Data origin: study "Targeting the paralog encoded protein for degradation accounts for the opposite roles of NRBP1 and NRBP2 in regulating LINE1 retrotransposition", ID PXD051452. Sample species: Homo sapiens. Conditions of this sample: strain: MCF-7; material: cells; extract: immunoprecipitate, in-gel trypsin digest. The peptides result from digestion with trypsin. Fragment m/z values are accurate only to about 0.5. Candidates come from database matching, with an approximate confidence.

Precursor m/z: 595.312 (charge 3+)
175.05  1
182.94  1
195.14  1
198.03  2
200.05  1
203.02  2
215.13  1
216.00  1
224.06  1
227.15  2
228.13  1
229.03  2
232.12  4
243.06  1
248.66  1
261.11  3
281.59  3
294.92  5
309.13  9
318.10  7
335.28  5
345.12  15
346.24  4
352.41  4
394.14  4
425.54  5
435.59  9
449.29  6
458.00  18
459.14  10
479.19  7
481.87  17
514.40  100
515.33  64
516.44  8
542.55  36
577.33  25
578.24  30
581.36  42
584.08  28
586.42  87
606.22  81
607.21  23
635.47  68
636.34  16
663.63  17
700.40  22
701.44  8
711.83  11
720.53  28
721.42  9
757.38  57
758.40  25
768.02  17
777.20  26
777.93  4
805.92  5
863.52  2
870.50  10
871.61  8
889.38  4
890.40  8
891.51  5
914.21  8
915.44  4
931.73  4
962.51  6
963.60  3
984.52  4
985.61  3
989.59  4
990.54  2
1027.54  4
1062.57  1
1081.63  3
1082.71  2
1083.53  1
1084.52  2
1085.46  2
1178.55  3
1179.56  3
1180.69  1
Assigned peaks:
175.05	y1
232.12	y2
345.12	y3
515.33	y5
586.42	y6
700.40	y7
757.38	y8
870.50	y9
435.59	y9++
984.52	y10
1081.63	y11
1178.55	y12
606.22	b5
458.00	b8++
1027.54	b9
514.40	b9++
1084.52	b10
542.55	b10++
635.47	b12++
720.53	b14++
777.20	b15++
227.15	b2-NH3
768.02	b15-H2O++
578.24	a5
663.63	y13++ or b13++
711.83	b14-NH3++ or b14-H2O++
516.44	y5 isotope
607.21	b5 isotope
701.44	y7 isotope
758.40	y8 isotope
985.61	y10 isotope
1082.71	y11 isotope
Hits:
1. RSNTM[Oxidation]PPNLGNAGLLGR (99%)
Calculated mass: 1782.9159 Da
Explained intensity: 72%
Cleavages seen: 11 of 16
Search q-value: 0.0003